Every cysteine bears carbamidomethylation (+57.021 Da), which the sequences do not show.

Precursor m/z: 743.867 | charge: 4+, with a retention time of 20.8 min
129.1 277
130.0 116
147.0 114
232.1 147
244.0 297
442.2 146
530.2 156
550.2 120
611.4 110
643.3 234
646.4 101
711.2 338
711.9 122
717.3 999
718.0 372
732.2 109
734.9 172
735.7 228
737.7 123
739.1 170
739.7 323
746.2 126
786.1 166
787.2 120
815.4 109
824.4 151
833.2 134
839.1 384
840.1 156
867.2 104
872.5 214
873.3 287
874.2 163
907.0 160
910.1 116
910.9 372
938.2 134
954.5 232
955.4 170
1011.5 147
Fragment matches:
| m/z | ion |
|---|---|
| 232.1 | y2 |
| 746.2 | y7 |
| 442.2 | y8++ |
| 839.1 | y23+++ |
| 910.9 | y25+++ |
| 244.0 | b2 |
| 732.2 | b13++ |
| 815.4 | b15-H2O++ or y15-H2O++ |
| 824.4 | y15++ or b15++ |
| 739.7 | precursor-H2O++++ |
Sequences that fit:
* DQLTPVRIEGTDHNAIISEHNDLGN[+0.9840]GR [likely, 80%]
* DQLTPVRIEGTDHNAIISEHN[+0.9840]DLGNGR [unlikely, 5%]
The peaks do not settle the modification site.
Protein: F-actin-capping protein subunit alpha (cpa, Q9W2N0)

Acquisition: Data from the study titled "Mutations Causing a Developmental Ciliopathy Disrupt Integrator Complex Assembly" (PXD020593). Species listed for the study: Drosophila melanogaster and Homo sapiens. Nuclear extracts, anti-FLAG agarose immunoprecipitation, S-Trap digestion with trypsin; nanoLC-MS/MS on C18 PepMap column, Orbitrap Fusion, positive mode top-speed DDA with ion-trap CID MS/MS, label free. Recorded for this sample: strain: S2. Protease: trypsin. Mass spectrometer: Orbitrap Fusion. Fragment tolerance: 0.5 m/z.